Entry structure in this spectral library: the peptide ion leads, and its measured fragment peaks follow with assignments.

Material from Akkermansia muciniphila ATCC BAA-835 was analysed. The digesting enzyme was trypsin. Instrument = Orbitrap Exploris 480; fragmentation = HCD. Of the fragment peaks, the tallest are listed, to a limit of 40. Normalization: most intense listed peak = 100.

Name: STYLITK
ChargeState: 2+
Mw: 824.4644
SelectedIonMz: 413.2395
productMz: [101.071,116.071,120.081,128.107,129.102,130.086,136.076,143.082,147.113,161.092,173.128,189.087,191.118,201.124,215.139,230.149,237.124,248.160,249.160,262.140,265.118,277.155,334.139,361.245,376.193,378.203,390.240,404.234,410.233,474.329,491.286,505.236,519.288,558.326,620.332,637.392,691.362,738.440,748.432,819.451]
height: [9,54,10,7,91,6,49,43,20,59,78,37,11,11,8,11,11,69,21,14,7,30,13,42,17,6,6,13,7,53,6,21,11,7,14,100,17,16,7,12]
ann: [null,null,null,null,"y1-H2O","y1-NH3","Y immonium",null,"y1","a2",null,"b2",null,null,"int(IT)","y2-H2O","int(TY-CO)","y2","int(YL-CO)",null,"int(TY)","int(YL)","b3-H2O","y3",null,"int(TYL)","int(YLI)","precursor-H2O^2+",null,"y4","int(TYLI)",null,null,null,null,"y5",null,"y6",null,null]
P(correct): 0.99